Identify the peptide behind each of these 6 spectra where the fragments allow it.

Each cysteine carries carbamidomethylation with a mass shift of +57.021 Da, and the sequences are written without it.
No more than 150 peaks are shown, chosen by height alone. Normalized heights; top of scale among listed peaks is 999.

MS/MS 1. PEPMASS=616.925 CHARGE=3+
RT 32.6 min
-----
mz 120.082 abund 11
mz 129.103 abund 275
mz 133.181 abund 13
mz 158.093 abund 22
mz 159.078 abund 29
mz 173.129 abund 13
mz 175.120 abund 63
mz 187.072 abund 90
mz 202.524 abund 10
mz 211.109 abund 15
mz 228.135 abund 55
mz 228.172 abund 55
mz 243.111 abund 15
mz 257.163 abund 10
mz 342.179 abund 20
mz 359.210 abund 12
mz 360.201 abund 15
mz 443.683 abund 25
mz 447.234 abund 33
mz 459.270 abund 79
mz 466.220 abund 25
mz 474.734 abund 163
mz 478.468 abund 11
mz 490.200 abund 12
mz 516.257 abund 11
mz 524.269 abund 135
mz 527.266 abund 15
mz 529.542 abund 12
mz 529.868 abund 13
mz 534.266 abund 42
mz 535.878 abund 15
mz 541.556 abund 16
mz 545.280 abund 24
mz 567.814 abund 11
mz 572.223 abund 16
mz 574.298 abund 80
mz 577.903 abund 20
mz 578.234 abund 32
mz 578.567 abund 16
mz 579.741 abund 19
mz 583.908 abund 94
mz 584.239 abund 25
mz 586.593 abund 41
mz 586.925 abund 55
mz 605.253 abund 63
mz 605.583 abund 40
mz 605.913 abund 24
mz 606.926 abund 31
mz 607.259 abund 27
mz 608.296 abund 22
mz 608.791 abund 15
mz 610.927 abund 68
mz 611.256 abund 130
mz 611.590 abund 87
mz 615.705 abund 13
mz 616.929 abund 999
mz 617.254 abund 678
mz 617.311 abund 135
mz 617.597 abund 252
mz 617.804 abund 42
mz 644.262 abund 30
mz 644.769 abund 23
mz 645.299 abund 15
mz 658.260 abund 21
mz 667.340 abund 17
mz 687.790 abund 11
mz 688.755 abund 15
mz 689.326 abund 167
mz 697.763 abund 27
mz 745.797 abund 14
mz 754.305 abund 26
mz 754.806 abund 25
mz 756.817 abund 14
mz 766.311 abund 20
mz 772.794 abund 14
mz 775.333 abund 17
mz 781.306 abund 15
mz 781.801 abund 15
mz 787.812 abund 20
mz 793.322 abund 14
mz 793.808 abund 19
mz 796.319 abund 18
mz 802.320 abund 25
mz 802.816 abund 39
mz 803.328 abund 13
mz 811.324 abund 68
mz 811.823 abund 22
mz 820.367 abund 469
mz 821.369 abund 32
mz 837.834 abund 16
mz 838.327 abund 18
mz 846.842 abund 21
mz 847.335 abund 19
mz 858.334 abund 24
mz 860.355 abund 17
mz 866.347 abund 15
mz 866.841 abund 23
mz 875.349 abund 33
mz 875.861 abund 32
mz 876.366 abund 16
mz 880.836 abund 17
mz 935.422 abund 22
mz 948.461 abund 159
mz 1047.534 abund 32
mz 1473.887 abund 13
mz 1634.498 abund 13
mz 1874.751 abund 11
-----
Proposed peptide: no reliable match
Neutral mass: 1847.753 Da

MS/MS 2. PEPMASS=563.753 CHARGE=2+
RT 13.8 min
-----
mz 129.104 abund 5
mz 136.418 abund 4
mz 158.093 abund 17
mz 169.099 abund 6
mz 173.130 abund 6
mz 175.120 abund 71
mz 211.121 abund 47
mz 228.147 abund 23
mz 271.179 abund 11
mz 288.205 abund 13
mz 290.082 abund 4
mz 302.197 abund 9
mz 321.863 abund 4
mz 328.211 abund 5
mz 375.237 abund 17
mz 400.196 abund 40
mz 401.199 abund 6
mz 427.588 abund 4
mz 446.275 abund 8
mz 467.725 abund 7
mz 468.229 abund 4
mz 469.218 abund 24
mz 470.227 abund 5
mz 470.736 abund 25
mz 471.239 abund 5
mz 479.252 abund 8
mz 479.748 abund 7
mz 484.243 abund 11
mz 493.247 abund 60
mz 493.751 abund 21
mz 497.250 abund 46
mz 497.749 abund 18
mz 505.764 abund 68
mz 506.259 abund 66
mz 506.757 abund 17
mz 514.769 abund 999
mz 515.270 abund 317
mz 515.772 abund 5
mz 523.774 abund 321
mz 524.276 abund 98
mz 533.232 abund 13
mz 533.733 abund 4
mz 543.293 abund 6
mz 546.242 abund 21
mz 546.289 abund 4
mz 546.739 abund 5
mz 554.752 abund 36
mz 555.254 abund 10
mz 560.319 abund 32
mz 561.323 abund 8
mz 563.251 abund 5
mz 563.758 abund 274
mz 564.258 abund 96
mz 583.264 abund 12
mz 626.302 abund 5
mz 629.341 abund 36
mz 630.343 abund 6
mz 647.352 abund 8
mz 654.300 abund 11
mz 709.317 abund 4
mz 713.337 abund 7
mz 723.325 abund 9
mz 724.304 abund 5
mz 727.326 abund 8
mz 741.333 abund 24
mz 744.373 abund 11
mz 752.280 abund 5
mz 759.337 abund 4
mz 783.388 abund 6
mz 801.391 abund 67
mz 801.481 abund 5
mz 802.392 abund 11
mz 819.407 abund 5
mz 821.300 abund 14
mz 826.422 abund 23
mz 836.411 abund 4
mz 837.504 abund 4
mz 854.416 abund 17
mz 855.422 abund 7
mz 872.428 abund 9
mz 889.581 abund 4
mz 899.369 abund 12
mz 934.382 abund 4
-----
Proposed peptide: ARGDS(+79.97)NASLR
Confidence: 0.99
Also possible: none found
Share of listed intensity explained: 70%
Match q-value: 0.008
Protein match: calcium/calmodulin-dependent protein kinase (LOC113502491, A0A7E5WIA4)
Protein positions: 379-388
Neutral mass: 1125.491 Da
Ion assignments: y1 at 175.120; y2 at 288.205; y3 at 375.237; y4 at 446.275; y5 at 560.319; y8 at 899.369; b2 at 228.147; b4 at 400.196; b7 at 752.280; y1-NH3 at 158.093; y2-NH3 at 271.179; y5-NH3 at 543.293; y6-H3PO4 at 629.341; y7-H3PO4 at 744.373; y8-H3PO4 at 801.391; y9-H3PO4++ at 479.252; b2-NH3 at 211.121; b5-H3PO4 at 469.218; b6-H3PO4 at 583.264; b7-H3PO4 at 654.300; b8-H3PO4 at 741.333; b8-H2O at 821.300; b9-H3PO4 at 854.416; b9-H2O at 934.382; parent-H3PO4++ at 514.769; parent-H2O++ at 554.752; parent++ at 563.758; b4 iso1 at 401.199; parent-H3PO4++ iso1 at 515.270; parent-H3PO4++ iso2 at 515.772; parent-H2O++ iso1 at 555.254; y5 iso1 at 561.323; parent++ iso1 at 564.258; y6-H3PO4 iso1 at 630.343; y8-H3PO4 iso1 at 802.392; b9-H3PO4 iso1 at 855.422

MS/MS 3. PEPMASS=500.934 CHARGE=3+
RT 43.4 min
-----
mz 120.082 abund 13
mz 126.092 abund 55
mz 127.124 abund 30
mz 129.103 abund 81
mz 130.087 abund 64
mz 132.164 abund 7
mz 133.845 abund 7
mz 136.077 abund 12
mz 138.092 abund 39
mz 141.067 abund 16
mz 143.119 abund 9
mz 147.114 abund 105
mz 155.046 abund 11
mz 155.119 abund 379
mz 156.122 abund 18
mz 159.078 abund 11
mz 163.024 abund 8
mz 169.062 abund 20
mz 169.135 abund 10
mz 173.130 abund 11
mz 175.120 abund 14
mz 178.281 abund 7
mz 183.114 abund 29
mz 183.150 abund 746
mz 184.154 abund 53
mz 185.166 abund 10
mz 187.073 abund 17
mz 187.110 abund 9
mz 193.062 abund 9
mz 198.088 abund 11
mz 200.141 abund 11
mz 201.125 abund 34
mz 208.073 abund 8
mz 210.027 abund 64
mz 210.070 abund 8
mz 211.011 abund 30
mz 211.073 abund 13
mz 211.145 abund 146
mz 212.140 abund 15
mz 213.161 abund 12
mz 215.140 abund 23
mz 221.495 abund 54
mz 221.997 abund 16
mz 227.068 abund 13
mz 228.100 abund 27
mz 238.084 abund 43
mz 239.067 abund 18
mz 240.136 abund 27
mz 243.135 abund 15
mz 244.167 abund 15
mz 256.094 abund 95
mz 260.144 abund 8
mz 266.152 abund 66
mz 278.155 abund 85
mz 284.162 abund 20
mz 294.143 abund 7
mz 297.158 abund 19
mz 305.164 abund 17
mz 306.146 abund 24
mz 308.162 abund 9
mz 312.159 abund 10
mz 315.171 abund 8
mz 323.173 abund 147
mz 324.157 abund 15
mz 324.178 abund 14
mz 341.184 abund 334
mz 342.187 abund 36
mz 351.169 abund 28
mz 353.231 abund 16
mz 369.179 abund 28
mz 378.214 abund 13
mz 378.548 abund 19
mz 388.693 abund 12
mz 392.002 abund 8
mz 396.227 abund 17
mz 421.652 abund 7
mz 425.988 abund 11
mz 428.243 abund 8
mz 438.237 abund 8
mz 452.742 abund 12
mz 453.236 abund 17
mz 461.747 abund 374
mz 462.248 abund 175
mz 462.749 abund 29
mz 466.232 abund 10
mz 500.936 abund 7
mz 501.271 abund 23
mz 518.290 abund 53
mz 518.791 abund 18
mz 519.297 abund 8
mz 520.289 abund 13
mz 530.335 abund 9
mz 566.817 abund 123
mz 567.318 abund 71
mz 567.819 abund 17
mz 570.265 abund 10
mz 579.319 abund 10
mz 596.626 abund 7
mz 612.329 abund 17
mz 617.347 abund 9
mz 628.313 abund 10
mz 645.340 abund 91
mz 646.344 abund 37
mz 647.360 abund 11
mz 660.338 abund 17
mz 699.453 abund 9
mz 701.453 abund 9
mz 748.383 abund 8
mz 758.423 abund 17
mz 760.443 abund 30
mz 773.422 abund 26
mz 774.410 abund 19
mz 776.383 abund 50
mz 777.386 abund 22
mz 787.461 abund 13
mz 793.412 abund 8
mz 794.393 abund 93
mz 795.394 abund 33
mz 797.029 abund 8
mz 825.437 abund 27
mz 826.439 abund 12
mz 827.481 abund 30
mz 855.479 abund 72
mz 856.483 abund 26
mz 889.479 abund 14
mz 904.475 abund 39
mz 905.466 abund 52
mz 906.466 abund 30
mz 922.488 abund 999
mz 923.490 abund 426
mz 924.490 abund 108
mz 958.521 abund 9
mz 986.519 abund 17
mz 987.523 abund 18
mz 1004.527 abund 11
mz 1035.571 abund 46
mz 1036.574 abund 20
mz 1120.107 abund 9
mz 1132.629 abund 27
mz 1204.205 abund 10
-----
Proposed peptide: GES(-18.01)IPIPVRYEMK
Confidence: 0.70
Also possible: GE(-18.01)SIPIPVRYEMK (confidence 0.20)
Protein match: Digestive cysteine proteinase 2 (LOC113494464, A0A7E5VJZ2)
Protein positions: 165-177
Neutral mass: 1499.780 Da
Ion assignments for the first candidate: y1 at 147.114; y2 at 278.155; y4 at 570.265; y6 at 825.437; y7 at 922.488; y7++ at 461.747; y8 at 1035.571; y8++ at 518.290; y9 at 1132.629; y9++ at 566.817; b2 at 187.073; b3 at 256.094; b4 at 369.179; b5 at 466.232; b6 at 579.319; b11++ at 612.329; y1-H2O at 129.103; y1-NH3 at 130.087; y2-H2O at 260.144; y7-H2O at 904.475; y7-NH3 at 905.466; y7-H2O++ at 452.742; y7-NH3++ at 453.236; b2-H2O at 169.062; b3-H2O at 238.084; b4-H2O at 351.169; a2 at 159.078; a3 at 228.100; a4 at 341.184; a5 at 438.237; parent+++ at 500.936; internal S(-18.01)I-CO at 155.119; internal S(-18.01)I at 183.114; internal IP-CO at 183.150; internal IP at 211.145; internal ES(-18.01)I at 312.159; internal PVR at 353.231; internal PVRYE at 645.340; internal PVRYEM at 776.383; Y immonium at 136.077; internal S(-18.01)I-CO iso1 at 156.122; internal IP-CO iso1 at 184.154; a4 iso1 at 342.187; y7++ iso1 at 462.248; y7++ iso2 at 462.749; y8++ iso1 at 518.791; y8++ iso2 at 519.297; y9++ iso1 at 567.318; y9++ iso2 at 567.819; internal PVRYE iso1 at 646.344; internal PVRYEM iso1 at 777.386; y6 iso1 at 826.439; y7-NH3 iso1 at 906.466; y7 iso1 at 923.490; y7 iso2 at 924.490; y8 iso1 at 1036.574

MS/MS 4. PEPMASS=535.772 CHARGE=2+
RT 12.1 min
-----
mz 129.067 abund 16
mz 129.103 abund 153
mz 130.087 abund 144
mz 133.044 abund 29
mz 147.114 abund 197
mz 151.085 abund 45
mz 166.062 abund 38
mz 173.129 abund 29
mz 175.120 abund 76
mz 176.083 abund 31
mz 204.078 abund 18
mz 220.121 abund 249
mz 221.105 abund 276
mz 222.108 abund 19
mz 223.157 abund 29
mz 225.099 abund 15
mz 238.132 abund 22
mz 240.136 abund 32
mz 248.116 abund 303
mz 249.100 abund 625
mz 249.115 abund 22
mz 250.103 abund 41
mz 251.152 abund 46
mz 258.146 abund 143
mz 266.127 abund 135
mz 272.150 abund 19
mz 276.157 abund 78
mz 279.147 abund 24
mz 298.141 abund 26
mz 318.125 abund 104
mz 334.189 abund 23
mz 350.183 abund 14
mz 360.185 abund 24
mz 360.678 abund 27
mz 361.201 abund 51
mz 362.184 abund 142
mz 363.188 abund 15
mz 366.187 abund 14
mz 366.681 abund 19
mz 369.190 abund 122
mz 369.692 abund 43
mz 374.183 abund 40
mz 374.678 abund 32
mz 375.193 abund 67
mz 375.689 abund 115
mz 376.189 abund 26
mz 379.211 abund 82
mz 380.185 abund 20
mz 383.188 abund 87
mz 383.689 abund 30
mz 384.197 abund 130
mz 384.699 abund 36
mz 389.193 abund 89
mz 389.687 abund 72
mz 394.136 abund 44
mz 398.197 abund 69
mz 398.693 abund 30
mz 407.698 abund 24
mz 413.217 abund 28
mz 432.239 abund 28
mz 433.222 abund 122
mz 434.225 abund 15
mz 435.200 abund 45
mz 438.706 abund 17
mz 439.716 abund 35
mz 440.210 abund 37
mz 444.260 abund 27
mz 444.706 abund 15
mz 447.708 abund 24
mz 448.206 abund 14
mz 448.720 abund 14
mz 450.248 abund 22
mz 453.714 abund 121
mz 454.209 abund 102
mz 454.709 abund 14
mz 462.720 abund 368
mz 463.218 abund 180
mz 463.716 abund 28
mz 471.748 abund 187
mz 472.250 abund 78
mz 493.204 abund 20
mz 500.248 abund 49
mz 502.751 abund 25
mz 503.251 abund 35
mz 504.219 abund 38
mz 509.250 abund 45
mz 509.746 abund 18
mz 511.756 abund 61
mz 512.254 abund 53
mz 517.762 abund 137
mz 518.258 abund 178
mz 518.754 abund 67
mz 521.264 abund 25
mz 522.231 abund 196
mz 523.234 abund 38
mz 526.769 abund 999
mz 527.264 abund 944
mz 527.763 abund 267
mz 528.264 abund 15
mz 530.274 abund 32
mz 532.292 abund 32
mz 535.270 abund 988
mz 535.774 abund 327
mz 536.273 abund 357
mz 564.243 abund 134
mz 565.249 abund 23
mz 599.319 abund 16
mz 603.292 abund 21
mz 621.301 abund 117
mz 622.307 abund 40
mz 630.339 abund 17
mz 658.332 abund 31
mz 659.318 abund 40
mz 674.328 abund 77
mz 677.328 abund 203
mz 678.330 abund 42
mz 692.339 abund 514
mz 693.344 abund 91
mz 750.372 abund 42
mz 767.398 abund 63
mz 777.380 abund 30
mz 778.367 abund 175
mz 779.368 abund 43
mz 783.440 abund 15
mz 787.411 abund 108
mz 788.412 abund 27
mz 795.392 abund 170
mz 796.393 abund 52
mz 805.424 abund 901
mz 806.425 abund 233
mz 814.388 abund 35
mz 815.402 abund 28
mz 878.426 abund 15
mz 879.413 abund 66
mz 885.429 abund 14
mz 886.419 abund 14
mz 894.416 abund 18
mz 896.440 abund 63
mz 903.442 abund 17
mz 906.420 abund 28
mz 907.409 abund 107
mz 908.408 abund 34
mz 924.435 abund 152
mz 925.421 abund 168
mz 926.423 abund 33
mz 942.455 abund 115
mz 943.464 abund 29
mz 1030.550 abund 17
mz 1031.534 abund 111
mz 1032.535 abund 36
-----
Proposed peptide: unassigned
Neutral mass: 1069.529 Da

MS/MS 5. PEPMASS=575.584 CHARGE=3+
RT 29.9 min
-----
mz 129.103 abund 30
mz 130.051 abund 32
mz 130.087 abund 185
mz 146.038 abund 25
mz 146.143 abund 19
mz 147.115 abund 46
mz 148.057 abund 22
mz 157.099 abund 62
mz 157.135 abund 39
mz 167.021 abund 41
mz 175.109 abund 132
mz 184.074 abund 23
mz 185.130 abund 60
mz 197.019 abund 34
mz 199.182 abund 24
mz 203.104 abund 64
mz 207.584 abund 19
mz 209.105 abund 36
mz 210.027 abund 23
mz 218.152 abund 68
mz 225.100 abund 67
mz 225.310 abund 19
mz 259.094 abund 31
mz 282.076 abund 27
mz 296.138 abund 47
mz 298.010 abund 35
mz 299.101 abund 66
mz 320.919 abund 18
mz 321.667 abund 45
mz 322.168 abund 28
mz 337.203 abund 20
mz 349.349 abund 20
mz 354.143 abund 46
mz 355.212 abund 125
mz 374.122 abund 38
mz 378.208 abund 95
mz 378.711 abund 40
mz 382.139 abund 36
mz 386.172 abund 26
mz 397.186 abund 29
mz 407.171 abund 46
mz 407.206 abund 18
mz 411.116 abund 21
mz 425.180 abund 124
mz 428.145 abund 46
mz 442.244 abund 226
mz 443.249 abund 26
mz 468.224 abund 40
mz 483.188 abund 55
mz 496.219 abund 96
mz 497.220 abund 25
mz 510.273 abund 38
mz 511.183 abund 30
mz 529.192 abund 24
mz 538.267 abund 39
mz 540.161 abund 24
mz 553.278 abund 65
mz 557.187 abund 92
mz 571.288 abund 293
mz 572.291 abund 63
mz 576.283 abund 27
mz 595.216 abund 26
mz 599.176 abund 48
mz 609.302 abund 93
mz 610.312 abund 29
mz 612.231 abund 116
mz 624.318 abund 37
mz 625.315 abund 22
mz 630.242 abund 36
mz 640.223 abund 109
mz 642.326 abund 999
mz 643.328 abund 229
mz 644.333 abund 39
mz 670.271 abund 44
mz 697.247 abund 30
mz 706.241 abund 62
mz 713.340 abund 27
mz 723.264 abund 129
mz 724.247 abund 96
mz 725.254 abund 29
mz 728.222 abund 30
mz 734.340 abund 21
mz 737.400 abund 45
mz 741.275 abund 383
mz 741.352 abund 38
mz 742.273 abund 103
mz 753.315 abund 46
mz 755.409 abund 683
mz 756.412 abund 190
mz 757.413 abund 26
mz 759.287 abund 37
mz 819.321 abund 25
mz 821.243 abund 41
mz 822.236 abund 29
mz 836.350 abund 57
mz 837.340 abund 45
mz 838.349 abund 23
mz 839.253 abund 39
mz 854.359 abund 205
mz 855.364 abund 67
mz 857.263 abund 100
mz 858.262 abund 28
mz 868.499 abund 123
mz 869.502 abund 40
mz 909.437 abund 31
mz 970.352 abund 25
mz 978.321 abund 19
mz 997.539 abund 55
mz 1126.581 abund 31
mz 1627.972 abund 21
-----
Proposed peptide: TTS(+79.97)NDEEILAESHAK
Confidence: 0.95
Also possible: none found
Share of listed intensity explained: 61%
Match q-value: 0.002
Protein match: Kinesin-like protein KIF20B isoform X1 (LOC113499871, A0A7E5W7P1)
Protein positions: 1325-1339
Neutral mass: 1723.730 Da
Ion assignments: y1 at 147.115; y2 at 218.152; y3 at 355.212; y4 at 442.244; y5 at 571.288; y6 at 642.326; y6++ at 321.667; y7 at 755.409; y7++ at 378.208; y8 at 868.499; y9 at 997.539; y10 at 1126.581; b2 at 203.104; b5 at 599.176; b6 at 728.222; b7 at 857.263; b8 at 970.352; y1-H2O at 129.103; y1-NH3 at 130.087; y3-H2O at 337.203; y5-H2O at 553.278; y6-H2O at 624.318; y7-H2O at 737.400; y13-NH3++ at 753.315; b4-H3PO4 at 386.172; b6-H3PO4 at 630.242; b7-H3PO4 at 759.287; b7-H2O at 839.253; a2 at 175.109; internal LA-CO at 157.135; internal LA at 185.130; internal HA at 209.105; internal SH at 225.100; internal EE at 259.094; internal SHA at 296.138; internal ESH at 354.143; internal DEE at 374.122; internal AESH at 425.180; y6++ iso1 at 322.168; y7++ iso1 at 378.711; y4 iso1 at 443.249; y5 iso1 at 572.291; y6 iso1 at 643.328; y6 iso2 at 644.333; y7 iso1 at 756.412; y7 iso2 at 757.413; b7 iso1 at 858.262; y8 iso1 at 869.502

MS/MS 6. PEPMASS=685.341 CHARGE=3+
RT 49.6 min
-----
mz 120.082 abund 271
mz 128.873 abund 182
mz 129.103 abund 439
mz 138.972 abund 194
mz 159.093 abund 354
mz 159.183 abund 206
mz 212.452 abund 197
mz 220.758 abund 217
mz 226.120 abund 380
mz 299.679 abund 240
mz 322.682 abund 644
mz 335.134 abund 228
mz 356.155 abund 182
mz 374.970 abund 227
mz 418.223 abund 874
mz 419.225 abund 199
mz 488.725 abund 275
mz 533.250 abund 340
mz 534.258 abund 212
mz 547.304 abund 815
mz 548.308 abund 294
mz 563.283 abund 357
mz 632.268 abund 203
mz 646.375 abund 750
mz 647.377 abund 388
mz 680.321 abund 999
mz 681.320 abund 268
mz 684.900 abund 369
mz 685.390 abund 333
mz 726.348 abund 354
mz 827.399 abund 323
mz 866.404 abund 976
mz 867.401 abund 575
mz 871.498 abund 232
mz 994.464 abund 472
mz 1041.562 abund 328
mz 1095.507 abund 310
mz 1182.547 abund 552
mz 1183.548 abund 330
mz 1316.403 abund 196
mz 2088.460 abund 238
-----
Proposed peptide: RKFDVPQSTQWFDGWR at M+1
Confidence: 0.99
Also possible: none found
Share of listed intensity explained: 66%
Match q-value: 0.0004
Protein match: Trafficking protein particle complex subunit 8 (LOC113496471, A0A7E5VT83)
Protein positions: 109-124
Neutral mass: 2053.001 Da (M+1 peak)
Ion assignments: y3 at 418.223; y4 at 533.250; y5 at 680.321; y6 at 866.404; y7 at 994.464; y8 at 1095.507; y9 at 1182.547; b4 at 547.304; b5 at 646.375; b7 at 871.498; y7-H2O++ at 488.725; b9-H2O at 1041.562; internal PQ at 226.120; F immonium at 120.082; W immonium at 159.093; y3 iso1 at 419.225; y4 iso1 at 534.258; b4 iso1 at 548.308; b5 iso1 at 647.377; y5 iso1 at 681.320; y6 iso1 at 867.401; y9 iso1 at 1183.548

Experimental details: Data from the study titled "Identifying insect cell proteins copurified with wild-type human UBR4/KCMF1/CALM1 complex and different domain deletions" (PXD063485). Taxonomy: Trichoplusia ni. Sample conditions: strain: High Five cells; material: purified recombinant human UBR4/KCMF1/CALM1 complex with copurified insect proteins; extract: HisTrap affinity and size-exclusion purification. Digestion enzyme: trypsin. Instrument and fragmentation method: Orbitrap Exploris 480, HCD.